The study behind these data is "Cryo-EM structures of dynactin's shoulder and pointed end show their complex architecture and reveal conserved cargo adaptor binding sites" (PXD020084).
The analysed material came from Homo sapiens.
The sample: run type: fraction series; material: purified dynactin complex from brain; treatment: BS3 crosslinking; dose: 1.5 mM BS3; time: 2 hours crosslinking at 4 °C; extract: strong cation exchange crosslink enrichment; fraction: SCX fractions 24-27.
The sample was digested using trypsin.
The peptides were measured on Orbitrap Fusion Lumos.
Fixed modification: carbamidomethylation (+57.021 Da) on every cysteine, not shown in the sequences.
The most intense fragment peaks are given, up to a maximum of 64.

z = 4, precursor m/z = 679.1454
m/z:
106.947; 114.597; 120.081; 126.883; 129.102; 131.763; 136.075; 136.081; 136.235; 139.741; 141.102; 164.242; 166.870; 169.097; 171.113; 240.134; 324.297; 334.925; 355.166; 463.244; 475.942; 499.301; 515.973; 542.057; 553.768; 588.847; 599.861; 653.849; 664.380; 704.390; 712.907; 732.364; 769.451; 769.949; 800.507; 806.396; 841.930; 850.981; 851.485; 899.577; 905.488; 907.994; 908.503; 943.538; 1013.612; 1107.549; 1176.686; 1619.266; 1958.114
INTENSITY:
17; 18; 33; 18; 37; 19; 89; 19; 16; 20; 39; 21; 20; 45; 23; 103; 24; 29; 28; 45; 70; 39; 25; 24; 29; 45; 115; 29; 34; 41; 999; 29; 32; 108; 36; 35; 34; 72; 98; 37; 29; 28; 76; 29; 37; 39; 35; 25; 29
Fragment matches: 499.301: y4, 943.538: y8, 599.861: y10++ +VR, 664.380: y11++ +E, 712.907: y12++ +P, 769.451: y13++ +I, 850.981: y14++ +Y, 907.994: y15++ +N, 800.507: b7, 899.577: b8 +V, 1013.612: b9 +N, 1176.686: b10 +Y, 588.847: b10++, 704.390: y12-NH3++, 171.113: int. VA, 120.081: imm(F), 136.075: imm(Y), 851.485: y14++ isotope
Candidate: FKIQLVAVNYIPEVRIMSIPNLR - high
PTMs: none
Theoretical neutral mass: 2712.5513 Da
Precursor mass error: +0.4 ppm
Intensity explained: 62%
From protein: Dynactin subunit 4 (DCTN4, Q9UJW0)
Residues whose order the peaks leave open: F1-A7, V14-R15, I16-I19, P20-R23